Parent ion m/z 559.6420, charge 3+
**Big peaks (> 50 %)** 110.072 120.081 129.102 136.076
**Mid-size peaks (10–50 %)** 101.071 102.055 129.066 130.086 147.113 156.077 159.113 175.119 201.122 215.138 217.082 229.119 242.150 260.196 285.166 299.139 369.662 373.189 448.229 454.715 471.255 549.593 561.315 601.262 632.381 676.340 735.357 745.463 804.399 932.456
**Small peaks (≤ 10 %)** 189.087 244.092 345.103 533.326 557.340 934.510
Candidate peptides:
1. RQYLDQQIQMLIK - secure
Molecular formula: C74H125N21O21S
Monoisotopic mass: 1675.9080 Da
Precursor mass error: -2.3 ppm
Explained intensity: 50%
Backbone bonds with an ion: 9 of 12
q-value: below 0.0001
Peak identities: [(147.113, "y1"), (260.196, "y2"), (632.381, "y5"), (745.463, "y6"), (285.166, "b2"), (448.229, "b3"), (561.315, "b4"), (676.340, "b5"), (804.399, "b6"), (932.456, "b7"), (129.102, "y1-H2O"), (130.086, "y1-NH3"), (373.189, "internal-IQM"), (101.071, "imm. Q"), (136.076, "imm. Y")]

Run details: The sample was sourced from Drosophila melanogaster. The protease used was trypsin. Setup: Q Exactive, HCD.